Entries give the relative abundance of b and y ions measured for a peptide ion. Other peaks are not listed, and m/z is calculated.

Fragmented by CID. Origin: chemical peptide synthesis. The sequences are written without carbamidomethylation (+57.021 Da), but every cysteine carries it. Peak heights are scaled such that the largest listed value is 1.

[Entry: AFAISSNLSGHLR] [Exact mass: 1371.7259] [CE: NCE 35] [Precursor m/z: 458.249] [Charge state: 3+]
m/z,RelativeIntensity,Annotation
175.119,0.002,y1
213.135,0.001,y3^2+
219.113,0.133,b2
241.645,0.002,y4^2+
285.161,0.001,y5^2+
288.203,0.002,y2
290.150,0.067,b3
341.703,0.002,y6^2+
398.725,0.005,y7^2+
403.234,0.037,b4
425.262,0.004,y3
442.241,0.039,y8^2+
482.283,0.003,y4
485.757,0.208,y9^2+
490.266,0.007,b5
542.299,0.187,y10^2+
543.272,0.053,b11^2+
569.315,0.010,y5
577.298,0.006,b6
577.817,1.000,y11^2+
599.814,0.004,b12^2+
651.352,0.017,y12^2+
682.399,0.001,y6
691.341,0.001,b7
796.442,0.001,y7
883.474,0.001,y8
891.457,0.001,b9
948.479,0.001,b10
970.506,0.001,y9
END

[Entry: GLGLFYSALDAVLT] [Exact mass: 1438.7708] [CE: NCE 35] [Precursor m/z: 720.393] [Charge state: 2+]
m/z,RelativeIntensity,Annotation
228.134,0.012,b3
233.150,0.063,y2
332.218,0.028,y3
341.218,0.039,b4
403.255,0.020,y4
488.287,0.064,b5
518.282,0.161,y5
631.366,0.099,y6
651.350,0.204,b6
702.403,1.000,y7
738.382,0.024,b7
789.435,0.031,y8
809.419,0.029,b8
922.503,0.080,b9
952.499,0.035,y9
1037.530,0.035,b10
1099.567,0.029,y10
1108.567,0.037,b11
1207.636,0.329,b12
1212.651,0.012,y11
1269.672,0.003,y12
1320.720,0.036,b13
END

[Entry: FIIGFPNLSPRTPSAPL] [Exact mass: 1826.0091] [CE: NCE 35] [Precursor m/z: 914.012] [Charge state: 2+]
m/z,RelativeIntensity,Annotation
261.160,0.006,b2
300.192,0.008,y3
374.244,0.014,b3
387.224,0.009,y4
431.265,0.027,b4
463.259,0.002,y9^2+
484.277,0.041,y5
519.801,0.001,y10^2+
576.822,0.003,y11^2+
578.334,0.175,b5
585.324,0.021,y6
625.349,0.109,y12^2+
672.377,0.008,b12^2+
675.386,0.013,b6
698.883,0.044,y13^2+
727.394,0.083,y14^2+
741.425,0.025,y7
764.420,0.012,b14^2+
783.936,0.297,y15^2+
789.429,0.028,b7
799.938,0.141,b15^2+
838.478,0.458,y8
840.478,0.081,y16^2+
848.464,0.044,b16^2+
902.513,0.097,b8
925.510,0.284,y9
989.545,0.146,b9
1038.594,0.047,y10
1086.598,0.007,b10
1152.637,0.028,y11
1242.699,0.018,b11
1249.690,1.000,y12
1343.747,0.066,b12
1396.758,0.031,y13
1440.800,0.005,b13
1453.780,0.070,y14
1527.832,0.012,b14
1566.864,0.014,y15
1598.869,0.133,b15
1679.948,0.001,y16
END

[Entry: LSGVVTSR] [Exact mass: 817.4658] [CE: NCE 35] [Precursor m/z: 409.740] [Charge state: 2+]
m/z,RelativeIntensity,Annotation
175.119,0.010,y1
201.123,0.278,b2
231.637,0.003,y4^2+
258.145,0.037,b3
262.151,0.049,y2
281.171,0.003,y5^2+
309.682,0.022,y6^2+
353.198,0.021,y7^2+
357.213,0.425,b4
363.199,0.284,y3
456.282,0.137,b5
462.267,1.000,y4
557.329,0.021,b6
561.336,0.065,y5
618.357,0.862,y6
644.361,0.006,b7
705.389,0.182,y7
END

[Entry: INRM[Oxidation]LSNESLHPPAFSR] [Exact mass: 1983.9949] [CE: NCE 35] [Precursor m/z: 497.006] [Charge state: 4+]
m/z,RelativeIntensity,Annotation
175.119,0.031,y1
192.621,0.005,b3^2+
205.113,0.006,y3^2+
228.134,0.037,b2
262.151,0.034,y2
266.139,0.033,b4^2+
271.145,0.014,y7^3+
289.158,0.047,y5^2+
308.840,0.242,y8^3+
322.681,0.073,b5^2+
337.685,0.641,y6^2+
337.851,0.641,y9^3+
366.197,0.193,b6^2+
380.865,0.041,y10^3+
384.235,0.045,b3
406.214,0.138,y7^2+
409.219,0.093,y3
418.879,0.081,y11^3+
423.219,0.113,b7^2+
437.887,0.096,b11^3+
462.756,0.098,y8^2+
470.238,0.065,b12^3+
480.257,0.182,y4
487.740,0.977,b8^2+
506.272,0.294,y9^2+
526.268,0.031,b14^3+
531.256,0.112,b9^2+
531.271,0.112,b4
534.596,0.032,y14^3+
570.793,0.223,y10^2+
575.291,0.021,b15^3+
577.309,0.104,y5
586.630,0.348,y15^3+
604.302,0.026,b16^3+
624.644,0.568,y16^3+
627.815,1.000,y11^2+
644.355,0.105,b5
656.327,0.225,b11^2+
671.331,0.348,y12^2+
674.362,0.243,y6
731.387,0.071,b6
753.380,0.011,b13^2+
801.391,0.054,y14^2+
811.421,0.027,y7
845.430,0.022,b7
862.433,0.009,b15^2+
879.441,0.007,y15^2+
924.505,0.001,y8
936.463,0.001,y16^2+
974.472,0.003,b8
1011.537,0.001,y9
1061.504,0.002,b9
1174.589,0.011,b10
END

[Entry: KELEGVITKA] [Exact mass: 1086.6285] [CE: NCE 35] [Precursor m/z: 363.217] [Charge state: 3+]
m/z,RelativeIntensity,Annotation
160.102,0.001,y3^2+
186.118,0.001,b3^2+
216.644,0.554,y4^2+
218.150,0.018,y2
250.639,0.013,b4^2+
266.179,0.042,y5^2+
279.150,0.018,b5^2+
294.689,0.047,y6^2+
319.198,0.466,y3
328.684,0.577,b6^2+
359.211,0.004,y7^2+
371.229,0.030,b3
385.226,0.240,b7^2+
415.753,0.005,y8^2+
432.282,1.000,y4
435.750,0.032,b8^2+
480.274,0.005,y9^2+
499.798,0.069,b9^2+
500.271,0.091,b4
531.350,0.005,y5
557.293,0.271,b5
588.372,0.010,y6
656.361,0.356,b6
769.445,0.001,b7
870.493,0.003,b8
END

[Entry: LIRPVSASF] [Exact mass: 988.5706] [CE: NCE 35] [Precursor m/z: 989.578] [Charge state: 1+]
m/z,RelativeIntensity,Annotation
383.277,1.000,b3
411.187,0.032,y4
480.329,0.004,b4
510.256,0.040,y5
579.398,0.131,b5
607.309,0.823,y6
666.430,0.125,b6
737.467,0.233,b7
763.410,0.212,y7
824.499,0.568,b8
876.494,0.085,y8
END

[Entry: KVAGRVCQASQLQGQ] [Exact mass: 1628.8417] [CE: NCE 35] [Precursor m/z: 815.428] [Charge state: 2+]
m/z,RelativeIntensity,Annotation
228.171,0.002,b2
299.208,0.018,b3
332.156,0.056,y3
356.229,0.019,b4
386.218,0.010,b7^2+
445.241,0.061,y4
450.248,0.018,b8^2+
512.330,0.045,b5
529.282,0.031,b10^2+
573.299,0.043,y5
593.311,0.098,b11^2+
611.399,0.084,b6
637.817,0.041,y11^2+
649.854,0.205,b12^2+
660.331,0.153,y6
713.883,0.864,b13^2+
731.368,0.085,y7
742.394,1.000,b14^2+
751.381,0.342,y14^2+
771.429,0.148,b7
859.427,0.026,y8
899.488,0.147,b8
970.525,0.282,b9
1019.457,0.033,y9
1057.557,0.131,b10
1118.526,0.018,y10
1185.616,0.216,b11
1274.627,0.022,y11
1298.700,0.318,b12
1331.648,0.046,y12
1402.686,0.099,y13
1426.758,0.008,b13
1483.780,0.077,b14
1501.754,0.029,y14
END

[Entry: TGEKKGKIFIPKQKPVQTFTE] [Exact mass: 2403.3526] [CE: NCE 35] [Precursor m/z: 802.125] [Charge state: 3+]
m/z,RelativeIntensity,Annotation
249.108,0.086,y2
272.658,0.004,b5^2+
288.119,0.026,b3
301.169,0.004,b6^2+
365.216,0.033,b7^2+
396.177,0.045,y3
416.214,0.051,b4
421.758,0.092,b8^2+
475.253,0.004,y8^2+
495.293,0.120,b9^2+
497.224,0.041,y4
539.282,0.027,y9^2+
544.309,0.143,b5
600.361,0.120,b11^2+
601.330,0.054,b6
603.330,0.027,y10^2+
625.283,0.060,y5
651.856,0.416,y11^2+
664.408,0.265,b12^2+
708.398,0.163,y12^2+
724.351,0.020,y6
728.438,0.278,b13^2+
729.425,0.184,b7
781.932,0.034,y13^2+
792.485,0.045,b14^2+
821.404,0.200,y7
838.475,0.061,y14^2+
841.012,0.026,b15^2+
842.509,0.210,b8
890.546,0.423,b16^2+
902.522,0.033,y15^2+
931.033,0.541,y16^2+
949.499,0.125,y8
954.575,0.742,b17^2+
989.578,0.171,b9
995.080,0.427,y17^2+
1005.099,0.405,b18^2+
1059.128,0.101,y18^2+
1077.557,0.073,y9
1078.633,0.715,b19^2+
1102.662,1.000,b10
1123.649,0.014,y19^2+
1129.157,0.100,b20^2+
1199.715,0.009,b11
1205.652,0.056,y10
1302.705,0.528,y11
1327.810,0.024,b12
1415.789,0.022,y12
1455.868,0.008,b13
1562.858,0.006,y13
1583.963,0.004,b14
1675.942,0.001,y14
1804.037,0.001,y15
END

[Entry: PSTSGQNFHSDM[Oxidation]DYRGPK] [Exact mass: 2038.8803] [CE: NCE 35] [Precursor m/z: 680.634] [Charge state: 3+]
m/z,RelativeIntensity,Annotation
229.148,0.013,y4^2+
244.166,0.025,y2
286.140,0.026,b3
301.187,0.025,y3
310.679,0.011,y5^2+
368.193,0.005,y6^2+
373.172,0.060,b4
430.193,0.014,b5
441.711,0.079,y7^2+
457.288,0.025,y4
478.715,0.030,b9^2+
499.224,0.047,y8^2+
522.231,0.047,b10^2+
542.740,0.059,y9^2+
558.252,0.032,b6
579.744,0.066,b11^2+
611.269,0.086,y10^2+
620.352,0.216,y5
653.262,0.224,b12^2+
672.295,1.000,b7
735.378,0.033,y6
792.307,0.030,b14^2+
805.854,0.068,y13^2+
819.363,0.043,b8
870.358,0.060,b15^2+
882.414,0.064,y7
898.868,0.062,b16^2+
956.422,0.098,b9
997.441,0.016,y8
1043.454,0.002,b10
1084.473,0.028,y9
1158.481,0.024,b11
1221.532,0.012,y10
1368.600,0.002,y11
END